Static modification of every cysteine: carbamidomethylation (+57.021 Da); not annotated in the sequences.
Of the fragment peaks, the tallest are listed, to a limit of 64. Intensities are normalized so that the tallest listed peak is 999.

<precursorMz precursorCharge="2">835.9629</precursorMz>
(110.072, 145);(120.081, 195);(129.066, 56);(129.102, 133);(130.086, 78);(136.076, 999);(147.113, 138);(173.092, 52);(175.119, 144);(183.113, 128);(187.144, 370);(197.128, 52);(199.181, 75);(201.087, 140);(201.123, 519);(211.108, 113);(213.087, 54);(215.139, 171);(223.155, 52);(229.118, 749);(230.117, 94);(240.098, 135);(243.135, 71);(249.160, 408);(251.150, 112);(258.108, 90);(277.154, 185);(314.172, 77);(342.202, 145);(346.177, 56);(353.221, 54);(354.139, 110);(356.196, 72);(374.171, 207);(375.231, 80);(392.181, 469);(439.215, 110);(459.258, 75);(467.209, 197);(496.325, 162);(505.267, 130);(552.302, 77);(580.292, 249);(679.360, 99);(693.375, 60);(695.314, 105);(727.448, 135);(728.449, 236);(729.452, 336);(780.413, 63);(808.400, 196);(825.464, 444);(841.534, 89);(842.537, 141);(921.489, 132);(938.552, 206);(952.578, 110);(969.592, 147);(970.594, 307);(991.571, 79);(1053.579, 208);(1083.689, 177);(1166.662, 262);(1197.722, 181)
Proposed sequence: EVYILDLPTMHIVK, firm, 99%
Formula: C78H127N17O21S
Bonds covered: 8 of 13
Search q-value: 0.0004
Species: Spodoptera frugiperda
Order not fixed by the main ion series: E1-V2, P8-M10, H11-V13
Identified fragments: imm. H 110.072, y1-H2O 129.102, y1-NH3 130.086, imm. Y 136.076, y1 147.113, a2 201.123, b2-H2O 211.108, int(HI-CO) 223.155, b2 229.118, int(YI-CO) 249.160, int(HI) 251.150, int(YI) 277.154, int(ILD) 342.202, b3-H2O 374.171, b3 392.181, int(PTMH) 467.209, y4 496.325, b4 505.267, int(PTMHI) 580.292, int(PTMHIV) 679.360, y7 825.464, y8 938.552, y9 1053.579, y10 1166.662

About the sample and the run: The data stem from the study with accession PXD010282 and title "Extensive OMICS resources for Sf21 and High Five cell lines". Species listed for the study: Spodoptera frugiperda and Trichoplusia ni. Sample conditions: strain: Sf21; material: cells; extract: tryptic peptides, high pH reversed-phase prefractionated; method: MaxQuant Andromeda peak list, HCD FTMS. Proteins were proteolysed with trypsin. Fragments with a clear isotope pattern were recalculated as singly charged ions.